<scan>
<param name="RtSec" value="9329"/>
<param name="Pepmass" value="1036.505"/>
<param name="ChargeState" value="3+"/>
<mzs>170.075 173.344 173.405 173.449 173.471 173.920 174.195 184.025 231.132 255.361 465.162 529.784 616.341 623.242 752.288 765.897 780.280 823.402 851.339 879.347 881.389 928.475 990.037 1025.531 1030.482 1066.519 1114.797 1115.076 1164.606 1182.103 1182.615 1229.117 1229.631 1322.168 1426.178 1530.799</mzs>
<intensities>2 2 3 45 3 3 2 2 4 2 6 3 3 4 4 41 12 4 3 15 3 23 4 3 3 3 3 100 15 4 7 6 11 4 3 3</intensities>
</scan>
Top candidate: N[Deamidated]GEYWEVPYLPIDPSDIGREYEPIVR
Certainty: fairly confident
Modified residues: deamidation on N1; Chemical formula: C143H207N33O45; Matched intensity: 64%; Bonds covered: 7 of 25; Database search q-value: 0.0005; Precursor neutral mass: 3106.493 Da; Residues the ladder does not order: N1-Y4, W5-E6, P8-L10, P11-I12, P14-D16, I17-R26
Ion assignments: 616.34 -> y10(2+); 1530.80 -> y13; 765.90 -> y13(2+); 823.40 -> y14(2+); 928.48 -> y16(2+); 1115.08 -> y19(2+); 1164.61 -> y20(2+); 1322.17 -> y22(2+); 465.16 -> b4; 780.28 -> b6; 879.35 -> b7; 752.29 -> a6

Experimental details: Proteolysis: trypsin. Mass spectrometer: Orbitrap Fusion.